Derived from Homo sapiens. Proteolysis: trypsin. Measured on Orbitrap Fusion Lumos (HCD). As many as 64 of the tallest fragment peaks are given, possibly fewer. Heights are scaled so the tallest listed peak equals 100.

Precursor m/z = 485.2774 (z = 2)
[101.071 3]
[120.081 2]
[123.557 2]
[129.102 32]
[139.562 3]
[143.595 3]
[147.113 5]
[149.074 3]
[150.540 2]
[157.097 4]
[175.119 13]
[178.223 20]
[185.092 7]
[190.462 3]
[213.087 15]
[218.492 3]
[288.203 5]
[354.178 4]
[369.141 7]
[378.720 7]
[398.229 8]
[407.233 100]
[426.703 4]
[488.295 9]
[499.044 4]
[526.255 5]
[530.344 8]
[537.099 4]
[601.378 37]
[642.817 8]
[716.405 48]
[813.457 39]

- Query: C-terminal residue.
  Arginine (R).

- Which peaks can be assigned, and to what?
  175.119 = y1 +R, 288.203 = y2 +I, 530.344 = y3 +K(+114.04), 601.378 = y4 +A, 716.405 = y5 +D, 813.457 = y6 +P, 407.233 = y6++, 157.097 = b2 +GV, 129.102 = a2, 185.092 = int(PD-CO), 213.087 = int(PD)

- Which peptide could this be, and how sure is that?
  GVPDAK(+114.04)IR, 99%

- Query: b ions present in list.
  b2.

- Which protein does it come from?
  Ribosomal protein uL16-like (RPL10L, Q96L21), residues 25 to 32; the same sequence is also encoded elsewhere (other genes: 1).

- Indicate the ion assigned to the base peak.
  That's y6++ at m/z 407.233, in other words the last 6 residues (PDAKIR), charge 2+.